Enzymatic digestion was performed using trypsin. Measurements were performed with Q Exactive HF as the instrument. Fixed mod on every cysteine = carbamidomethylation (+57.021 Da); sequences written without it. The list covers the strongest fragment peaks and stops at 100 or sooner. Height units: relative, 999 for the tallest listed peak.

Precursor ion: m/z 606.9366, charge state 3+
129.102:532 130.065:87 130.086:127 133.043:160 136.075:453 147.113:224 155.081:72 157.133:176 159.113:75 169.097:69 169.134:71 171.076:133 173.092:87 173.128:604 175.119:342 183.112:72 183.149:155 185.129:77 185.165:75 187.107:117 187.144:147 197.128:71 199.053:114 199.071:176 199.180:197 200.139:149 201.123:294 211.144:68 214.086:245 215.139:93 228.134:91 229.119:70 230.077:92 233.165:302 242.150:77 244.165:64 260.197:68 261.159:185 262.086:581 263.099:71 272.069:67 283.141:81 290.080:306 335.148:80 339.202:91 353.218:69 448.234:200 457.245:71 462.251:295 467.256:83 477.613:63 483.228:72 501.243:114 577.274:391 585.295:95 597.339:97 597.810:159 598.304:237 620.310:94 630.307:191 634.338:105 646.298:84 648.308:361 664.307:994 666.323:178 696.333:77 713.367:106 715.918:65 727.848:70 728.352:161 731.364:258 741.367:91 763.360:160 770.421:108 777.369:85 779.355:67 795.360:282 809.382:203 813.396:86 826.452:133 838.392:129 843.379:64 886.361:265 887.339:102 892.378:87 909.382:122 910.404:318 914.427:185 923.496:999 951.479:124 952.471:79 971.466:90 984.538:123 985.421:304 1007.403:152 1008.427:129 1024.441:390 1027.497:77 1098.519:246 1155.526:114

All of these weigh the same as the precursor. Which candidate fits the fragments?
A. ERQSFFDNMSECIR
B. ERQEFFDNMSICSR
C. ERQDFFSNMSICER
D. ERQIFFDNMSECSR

Candidate A, ERQSFFDNMSECIR.

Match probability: 0.99
Assigned peaks:
imm. C(cam) 133.043
y1 175.119
y3 448.234
b4-H2O 483.228
b4 501.243
y4 577.274
a5 620.310
b5-H2O 630.307
y5-H2O 646.298
b5 648.308
y5 664.307
b6-H2O 777.369
y7 909.382
b7 910.404
b8 1024.441